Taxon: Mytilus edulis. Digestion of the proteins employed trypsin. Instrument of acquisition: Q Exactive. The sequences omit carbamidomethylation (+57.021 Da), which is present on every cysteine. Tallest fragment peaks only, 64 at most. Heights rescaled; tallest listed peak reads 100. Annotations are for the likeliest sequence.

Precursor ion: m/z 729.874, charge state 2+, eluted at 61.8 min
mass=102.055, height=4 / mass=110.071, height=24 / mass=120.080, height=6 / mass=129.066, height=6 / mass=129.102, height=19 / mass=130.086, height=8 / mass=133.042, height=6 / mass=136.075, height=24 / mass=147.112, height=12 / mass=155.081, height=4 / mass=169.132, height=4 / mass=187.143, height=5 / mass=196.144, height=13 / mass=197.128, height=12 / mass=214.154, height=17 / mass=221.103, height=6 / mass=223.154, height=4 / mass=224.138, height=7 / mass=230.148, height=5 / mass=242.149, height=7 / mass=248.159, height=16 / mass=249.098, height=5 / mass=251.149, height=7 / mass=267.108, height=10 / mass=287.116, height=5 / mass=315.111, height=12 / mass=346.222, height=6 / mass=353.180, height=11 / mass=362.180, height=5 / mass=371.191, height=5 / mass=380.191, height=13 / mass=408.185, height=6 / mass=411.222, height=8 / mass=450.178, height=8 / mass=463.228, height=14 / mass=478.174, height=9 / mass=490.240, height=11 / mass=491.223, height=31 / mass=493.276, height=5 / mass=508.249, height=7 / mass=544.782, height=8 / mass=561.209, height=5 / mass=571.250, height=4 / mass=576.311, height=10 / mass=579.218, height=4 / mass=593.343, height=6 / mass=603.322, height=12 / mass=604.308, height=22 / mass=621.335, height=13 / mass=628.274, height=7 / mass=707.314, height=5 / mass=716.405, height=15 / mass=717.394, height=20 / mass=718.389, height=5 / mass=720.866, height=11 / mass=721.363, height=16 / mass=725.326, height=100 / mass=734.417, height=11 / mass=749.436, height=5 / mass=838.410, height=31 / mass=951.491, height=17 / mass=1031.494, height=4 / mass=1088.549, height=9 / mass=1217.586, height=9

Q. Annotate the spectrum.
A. 147.112 (y_1 +K) | 248.159 (y_2 +T) | 411.222 (y_3 +Y) | 571.250 (y_4 +C) | 628.274 (y_5 +G) | 725.326 (y_6 +P) | 838.410 (y_7 +L) | 951.491 (y_8 +L) | 1088.549 (y_9 +H) | 544.782 (y_9^2) | 1217.586 (y_10 +E) | 242.149 (b_2 +QI) | 371.191 (b_3 +E) | 508.249 (b_4 +H) | 621.335 (b_5 +L) | 734.417 (b_6 +L) | 129.102 (y_1-H2O) | 130.086 (y_1-NH3) | 230.148 (y_2-H2O) | 707.314 (y_6-H2O) | 224.138 (b_2-H2O) | 353.180 (b_3-H2O) | 490.240 (b_4-H2O) | 491.223 (b_4-NH3) | 603.322 (b_5-H2O) | 604.308 (b_5-NH3) | 716.405 (b_6-H2O) | 717.394 (b_6-NH3) | 1031.494 (b_9-NH3) | 214.154 (a_2) | 720.866 (precursor-H2O^2) | 721.363 (precursor-NH3^2) | 155.081 (internal PG) | 223.154 (internal HL-CO) | 249.098 (internal EH-H2O) | 251.149 (internal HL) | 267.108 (internal EH) | 315.111 (internal PGC) | 362.180 (internal IEH-H2O) | 380.191 (internal IEH) | 478.174 (internal PGCY) | 493.276 (internal IEHL) | 579.218 (internal PGCYT) | 102.055 (imm. E) | 110.071 (imm. H) | 133.042 (imm. C(cam)) | 136.075 (imm. Y)

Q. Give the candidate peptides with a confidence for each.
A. QIEHLLPGCYTK
Reliability: near certain, 99%

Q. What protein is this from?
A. SLC30A5_7 (MEDL_24828, A0A8S3RVP8), residues 292 to 303.

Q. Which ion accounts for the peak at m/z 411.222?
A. At m/z 411.222: y_3, corresponding to the last 3 residues (YTK), charge 1+.

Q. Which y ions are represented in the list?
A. y1, y2, y3, y4, y5, y6, y7, y8, y9 and y10.